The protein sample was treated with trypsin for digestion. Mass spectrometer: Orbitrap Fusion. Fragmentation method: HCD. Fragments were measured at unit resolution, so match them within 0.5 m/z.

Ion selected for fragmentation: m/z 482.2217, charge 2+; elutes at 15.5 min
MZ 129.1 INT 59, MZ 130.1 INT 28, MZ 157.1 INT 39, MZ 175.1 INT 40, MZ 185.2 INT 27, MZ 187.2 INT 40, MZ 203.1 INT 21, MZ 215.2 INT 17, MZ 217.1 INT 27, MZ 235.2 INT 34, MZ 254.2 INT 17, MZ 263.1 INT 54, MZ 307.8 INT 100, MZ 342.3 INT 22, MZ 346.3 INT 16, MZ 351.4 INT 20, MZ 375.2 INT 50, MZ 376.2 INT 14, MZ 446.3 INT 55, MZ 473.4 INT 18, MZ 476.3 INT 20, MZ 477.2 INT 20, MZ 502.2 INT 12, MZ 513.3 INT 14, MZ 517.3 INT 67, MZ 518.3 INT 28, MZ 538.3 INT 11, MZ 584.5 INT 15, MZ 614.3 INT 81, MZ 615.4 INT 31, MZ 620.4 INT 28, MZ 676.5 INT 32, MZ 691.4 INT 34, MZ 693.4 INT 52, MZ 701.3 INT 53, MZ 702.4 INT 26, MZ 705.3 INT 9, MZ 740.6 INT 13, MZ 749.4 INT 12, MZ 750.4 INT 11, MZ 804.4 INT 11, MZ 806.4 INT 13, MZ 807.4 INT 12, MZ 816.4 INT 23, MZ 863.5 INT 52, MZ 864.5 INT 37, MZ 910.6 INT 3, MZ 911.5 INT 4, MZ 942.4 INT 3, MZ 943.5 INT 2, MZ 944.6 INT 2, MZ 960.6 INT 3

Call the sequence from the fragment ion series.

The uncharged mass of the precursor at m/z 482.2217 (2+) is 962.429 Da.

y-ion ladder, read starting at the C-terminus, from H2O plus a proton (19.018):
y1 175.1: +156.1 = R
y3 375.2: +200.1 = a gap that could be A + E, or C + P, or L/I + S, or T + V
y4 446.3: +71.1 = A
y5 517.3: +71.0 = A
y6 614.3: +97.0 = P
y7 701.3: +87.0 = S
y8 816.4: +115.1 = D
Taking the last y ion from MH+ leaves 147.0 = F

Result: FDSPAA{200.1}R, incomplete where a mass is shown.

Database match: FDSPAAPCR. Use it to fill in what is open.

Gap 200.1 -> PC (200.062)
Peptide mass: 962.428 Da (calculated).

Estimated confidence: 99%
Fragment assignments: 175.1: y1; 375.2: y3; 446.3: y4; 517.3: y5; 614.3: y6; 307.8: y6 2+; 701.3: y7; 351.4: y7 2+; 816.4: y8; 263.1: b2; 157.1: y1-H2O; 342.3: y7-H2O 2+; 235.2: a2; 473.4: precursor-H2O 2+; 376.2: y3 isotope; 615.4: y6 isotope; 702.4: y7 isotope